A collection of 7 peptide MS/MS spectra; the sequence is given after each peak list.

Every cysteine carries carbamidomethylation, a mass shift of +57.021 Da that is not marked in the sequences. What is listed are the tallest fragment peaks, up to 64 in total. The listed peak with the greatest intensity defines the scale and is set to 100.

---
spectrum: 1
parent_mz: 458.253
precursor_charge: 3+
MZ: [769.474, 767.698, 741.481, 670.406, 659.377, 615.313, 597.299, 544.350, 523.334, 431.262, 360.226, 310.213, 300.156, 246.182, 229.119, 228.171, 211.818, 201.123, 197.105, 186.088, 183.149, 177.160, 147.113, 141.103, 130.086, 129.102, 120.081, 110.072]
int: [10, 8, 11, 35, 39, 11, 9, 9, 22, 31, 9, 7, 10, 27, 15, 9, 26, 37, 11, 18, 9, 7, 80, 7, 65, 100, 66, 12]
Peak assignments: 147.113 = y1+, 246.182 = y2+, 360.226 = y3+, 431.262 = y4+, 544.350 = y5+, 659.377 = y6+, 228.171 = b2+, 615.313 = b7+, 129.102 = y1-H2O+, 130.086 = y1-NH3+, 141.103 = b3-H2O++, 597.299 = b7-H2O+, 186.088 = int(AN), 201.123 = int(DL-CO), 229.119 = int(DL), 300.156 = int(DLA)
Possible peptides:
1. VKADGSGVDLANVK, firm
Protein match: Electron transfer flavoprotein subunit beta (fixA, Q0KDG0)
Organism: Cupriavidus necator
Precursor neutral mass: 1371.737 Da
Stretches of unproven order: V1-K2, A3-G7

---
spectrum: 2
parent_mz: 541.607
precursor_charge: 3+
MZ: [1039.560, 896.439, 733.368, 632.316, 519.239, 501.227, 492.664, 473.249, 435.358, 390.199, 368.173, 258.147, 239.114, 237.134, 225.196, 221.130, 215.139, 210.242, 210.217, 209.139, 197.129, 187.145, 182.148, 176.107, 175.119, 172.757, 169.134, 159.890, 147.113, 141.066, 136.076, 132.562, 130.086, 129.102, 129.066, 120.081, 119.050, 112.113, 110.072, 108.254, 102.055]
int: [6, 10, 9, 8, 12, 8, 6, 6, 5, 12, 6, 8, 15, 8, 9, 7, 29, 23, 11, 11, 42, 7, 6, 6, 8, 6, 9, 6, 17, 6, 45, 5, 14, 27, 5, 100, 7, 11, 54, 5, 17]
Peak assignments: 147.113 = y1+, 519.239 = y4+, 632.316 = y5+, 733.368 = y6+, 896.439 = y7+, 390.199 = b3+, 129.102 = y1-H2O+, 130.086 = y1-NH3+, 258.147 = y2-H2O+, 501.227 = y4-H2O+, 102.055 = a1+, 215.139 = a2+, 209.139 = int(HV-CO), 237.134 = int(HV), 239.114 = int(TH), 110.072 = Imm-H, 120.081 = Imm-F, 136.076 = Imm-Y
Possible peptides:
1. ELFTHVYTLENEK, firm
Protein match: Glutathione S-transferase (sspA, Q0K6A8)
Organism: Cupriavidus necator
Precursor neutral mass: 1621.799 Da
Stretches of unproven order: E1-F3, T4-V6, E10-E12

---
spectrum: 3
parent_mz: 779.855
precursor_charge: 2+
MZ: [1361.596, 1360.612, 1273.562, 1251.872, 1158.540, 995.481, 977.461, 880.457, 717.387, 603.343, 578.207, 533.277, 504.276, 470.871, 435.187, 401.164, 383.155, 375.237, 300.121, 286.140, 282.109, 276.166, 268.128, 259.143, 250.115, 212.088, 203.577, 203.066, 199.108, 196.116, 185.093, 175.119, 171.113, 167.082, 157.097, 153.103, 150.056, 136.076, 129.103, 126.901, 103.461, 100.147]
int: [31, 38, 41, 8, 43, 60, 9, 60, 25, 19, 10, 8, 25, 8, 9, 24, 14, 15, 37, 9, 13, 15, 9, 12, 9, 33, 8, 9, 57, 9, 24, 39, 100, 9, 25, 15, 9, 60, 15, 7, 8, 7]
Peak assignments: 175.119 = y1+, 276.166 = y2+, 375.237 = y3+, 504.276 = y4+, 603.343 = y5+, 717.387 = y6+, 880.457 = y7+, 995.481 = y8+, 1158.540 = y9+, 1273.562 = y10+, 1360.612 = y11+, 199.108 = b2+, 286.140 = b3+, 401.164 = b4+, 259.143 = y2-NH3+, 977.461 = y8-H2O+, 268.128 = b3-H2O+, 383.155 = b4-H2O+, 171.113 = a2+, 157.097 = int(PS-CO), 167.082 = int(PS-H2O), 185.093 = int(PS), 203.066 = int(SD), 282.109 = int(PSD-H2O), 300.121 = int(PSD), 578.207 = int(PSDYD), 136.076 = Imm-Y
Possible peptides:
1. TPSDYDYNVEVTR, firm
Protein match: Fructose-bisphosphate aldolase, chromosomal (cbbAC, Q59100)
Organism: Cupriavidus necator
Precursor neutral mass: 1557.695 Da
Stretches of unproven order: T1-P2

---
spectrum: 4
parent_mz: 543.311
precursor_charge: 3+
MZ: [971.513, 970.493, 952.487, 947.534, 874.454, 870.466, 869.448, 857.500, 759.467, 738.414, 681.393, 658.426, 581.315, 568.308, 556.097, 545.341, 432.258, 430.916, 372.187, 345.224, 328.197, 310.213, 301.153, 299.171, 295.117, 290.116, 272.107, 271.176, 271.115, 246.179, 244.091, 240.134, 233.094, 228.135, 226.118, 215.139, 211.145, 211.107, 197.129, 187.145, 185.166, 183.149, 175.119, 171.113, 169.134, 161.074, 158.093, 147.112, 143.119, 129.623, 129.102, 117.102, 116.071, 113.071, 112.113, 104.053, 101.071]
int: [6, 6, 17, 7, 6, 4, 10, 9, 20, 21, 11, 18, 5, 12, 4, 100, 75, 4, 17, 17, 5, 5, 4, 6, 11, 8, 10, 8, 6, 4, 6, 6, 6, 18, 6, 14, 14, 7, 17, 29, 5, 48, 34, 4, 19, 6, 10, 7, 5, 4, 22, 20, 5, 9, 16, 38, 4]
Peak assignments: 175.119 = y1+, 345.224 = y3+, 432.258 = y4+, 545.341 = y5+, 658.426 = y6+, 759.467 = y7+, 947.534 = y9+, 372.187 = b3+, 568.308 = b5+, 681.393 = b6+, 738.414 = b7+, 869.448 = b8+, 158.093 = y1-NH3+, 271.176 = y2-NH3+, 328.197 = y3-NH3+, 226.118 = b2-H2O+, 952.487 = b9-H2O+, 143.119 = int(IG-CO), 169.134 = int(PV-CO), 171.113 = int(IG), 187.145 = int(TI-CO), 197.129 = int(PV), 215.139 = int(TI), 233.094 = int(MT), 244.091 = int(DQ), 272.107 = int(GMT-H2O), 290.116 = int(GMT), 310.213 = int(PVI), 101.071 = Imm-Q, 104.053 = Imm-M
Possible peptides:
1. KDQPVIGMTILSGLR, firm
Protein match: DUF2147 domain-containing protein (H16_A3181, Q0K6W5)
Organism: Cupriavidus necator
Precursor neutral mass: 1626.911 Da
Stretches of unproven order: K1-Q3, P4-V5, G13-L14

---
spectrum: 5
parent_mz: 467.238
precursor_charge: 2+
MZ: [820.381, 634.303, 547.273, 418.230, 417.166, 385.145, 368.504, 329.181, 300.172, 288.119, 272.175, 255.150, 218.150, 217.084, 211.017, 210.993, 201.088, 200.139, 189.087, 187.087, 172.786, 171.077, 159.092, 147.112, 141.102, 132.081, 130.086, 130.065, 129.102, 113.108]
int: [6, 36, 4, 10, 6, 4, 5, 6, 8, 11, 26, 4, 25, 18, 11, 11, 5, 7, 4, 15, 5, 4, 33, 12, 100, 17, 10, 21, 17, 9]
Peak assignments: 147.112 = y1+, 218.150 = y2+, 418.230 = y4+, 547.273 = y5+, 634.303 = y6+, 820.381 = y7+, 300.172 = b2+, 129.102 = y1-H2O+, 130.086 = y1-NH3+, 200.139 = y2-H2O+, 329.181 = y3-H2O+, 272.175 = a2+, 288.119 = int(SEA), 159.092 = Imm-W
Possible peptides:
1. LWSEAEAK, firm
Protein match: DNA topoisomerase (topB, Q0K5G1)
Organism: Cupriavidus necator
Precursor neutral mass: 932.461 Da
Stretches of unproven order: A5-E6

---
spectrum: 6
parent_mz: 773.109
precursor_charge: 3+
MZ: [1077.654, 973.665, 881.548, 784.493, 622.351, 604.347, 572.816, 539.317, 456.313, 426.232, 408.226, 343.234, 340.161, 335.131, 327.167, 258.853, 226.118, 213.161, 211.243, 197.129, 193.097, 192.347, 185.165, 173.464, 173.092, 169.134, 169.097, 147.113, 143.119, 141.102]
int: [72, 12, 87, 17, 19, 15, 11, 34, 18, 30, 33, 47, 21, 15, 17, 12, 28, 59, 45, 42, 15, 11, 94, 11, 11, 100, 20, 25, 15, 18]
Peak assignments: 147.113 = y1+, 343.234 = y3+, 456.313 = y4+, 784.493 = y8+, 881.548 = y9+, 1077.654 = y11+, 213.161 = b2+, 426.232 = b5-H2O+, 185.165 = a2+, 141.102 = int(PA-CO), 169.097 = int(PA), 169.134 = int(VP-CO), 173.092 = int(TA), 197.129 = int(VP), 226.118 = int(PQ), 327.167 = int(PAGT), 340.161 = int(PQN), 539.317 = int(PAGTVI)
Possible peptides:
1. IVSGSPQNSVTAVPVPAGTVIPVK, good
Protein match: CREA signal peptide protein (H16_B1237, Q0K1U7)
Organism: Cupriavidus necator
Precursor neutral mass: 2316.305 Da
Stretches of unproven order: I1-V2, S3-V13, P14-V15, A17-V20, P22-V23

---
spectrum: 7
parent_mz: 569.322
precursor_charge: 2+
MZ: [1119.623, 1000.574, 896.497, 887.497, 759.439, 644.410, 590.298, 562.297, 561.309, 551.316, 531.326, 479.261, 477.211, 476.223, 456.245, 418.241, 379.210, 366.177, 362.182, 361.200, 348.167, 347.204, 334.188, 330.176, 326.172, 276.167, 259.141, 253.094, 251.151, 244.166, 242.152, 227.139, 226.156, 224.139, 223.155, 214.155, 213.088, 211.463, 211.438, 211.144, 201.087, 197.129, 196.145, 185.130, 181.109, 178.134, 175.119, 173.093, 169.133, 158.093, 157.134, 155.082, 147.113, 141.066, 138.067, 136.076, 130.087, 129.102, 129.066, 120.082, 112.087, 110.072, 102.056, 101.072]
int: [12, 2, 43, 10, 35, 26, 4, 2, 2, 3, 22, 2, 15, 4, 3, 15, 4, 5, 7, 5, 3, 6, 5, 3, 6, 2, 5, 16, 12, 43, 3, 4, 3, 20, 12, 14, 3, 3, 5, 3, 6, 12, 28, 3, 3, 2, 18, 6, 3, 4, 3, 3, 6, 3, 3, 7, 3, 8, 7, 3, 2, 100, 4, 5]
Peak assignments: 175.119 = y1+, 276.167 = y2+, 347.204 = y3+, 418.241 = y4+, 531.326 = y5+, 644.410 = y6+, 759.439 = y7+, 896.497 = y8+, 242.152 = b2+, 379.210 = b3+, 158.093 = y1-NH3+, 259.141 = y2-NH3+, 330.176 = y3-NH3+, 224.139 = b2-H2O+, 361.200 = b3-H2O+, 362.182 = b3-NH3+, 476.223 = b4-H2O+, 477.211 = b4-NH3+, 590.298 = b5-NH3+, 101.072 = a1+, 214.155 = a2+, 155.082 = int(AT-H2O), 157.134 = int(LA-CO), 173.093 = int(AT), 185.130 = int(LA), 223.155 = int(LH-CO), 251.151 = int(LH), 253.094 = int(HD), 366.177 = int(LHD), 479.261 = int(LHDI), 110.072 = Imm-H, 112.087 = Imm-R-NH3
Possible peptides:
1. QLHDILAATR, firm
Protein match: Phasin (phaP2, Q7WXD2)
Organism: Cupriavidus necator
Precursor neutral mass: 1136.629 Da
Stretches of unproven order: Q1-L2

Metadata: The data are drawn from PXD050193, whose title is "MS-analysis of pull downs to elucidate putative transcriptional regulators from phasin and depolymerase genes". The sample was prepared from Cupriavidus necator H16. Digested with trypsin. Instrument of acquisition: Q Exactive HF. Fragments with a clear isotope pattern were recalculated as singly charged ions.